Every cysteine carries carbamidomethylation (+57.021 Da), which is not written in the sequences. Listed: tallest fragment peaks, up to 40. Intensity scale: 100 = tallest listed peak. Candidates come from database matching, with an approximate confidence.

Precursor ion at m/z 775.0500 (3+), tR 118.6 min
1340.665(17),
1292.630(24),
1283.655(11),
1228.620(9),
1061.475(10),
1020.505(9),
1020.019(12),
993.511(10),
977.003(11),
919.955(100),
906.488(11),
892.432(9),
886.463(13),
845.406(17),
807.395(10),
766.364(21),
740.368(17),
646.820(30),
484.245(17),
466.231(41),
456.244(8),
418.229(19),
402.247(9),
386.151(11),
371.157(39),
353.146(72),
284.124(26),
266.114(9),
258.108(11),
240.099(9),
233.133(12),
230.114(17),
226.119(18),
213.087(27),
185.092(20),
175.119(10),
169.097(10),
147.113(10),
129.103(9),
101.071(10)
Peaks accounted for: 101.071 -> immonium Q; 129.103 -> y(1)-H2O; 147.113 -> y(1); 169.097 -> PA internal; 185.092 -> a(2); 213.087 -> b(2); 226.119 -> PQ internal; 266.114 -> b(3)-H2O; 284.124 -> b(3); 353.146 -> b(4)-H2O; 371.157 -> b(4); 386.151 -> PQC internal; 418.229 -> y(4); 456.244 -> a(5); 466.231 -> b(5)-H2O; 484.245 -> b(5); 807.395 -> y(15)++; 919.955 -> y(17)++; 1020.019 -> y(19)++; 1283.655 -> y(12); 1340.665 -> y(13)
Rank 1: DPASLPQCLGPGCVRPAQPSSK as its M+1 isotope (confidence 0.90)
Modifications: only the fixed ones | Elemental formula: C97H160N30O32S2 | Monoisotopic mass: 2321.1256 Da | Source protein: CXXC-type zinc finger protein 1 (CXXC1, Q9P0U4) | Protein positions: 368-389 | Taxon: Homo sapiens | Order not shown by the fragments: D1-P2, P6-Q7, C8-L9, P11-Q18, P19-S21

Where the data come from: Sample: Homo sapiens. Proteins were digested with trypsin. For these spectra the fragmentation method was HCD.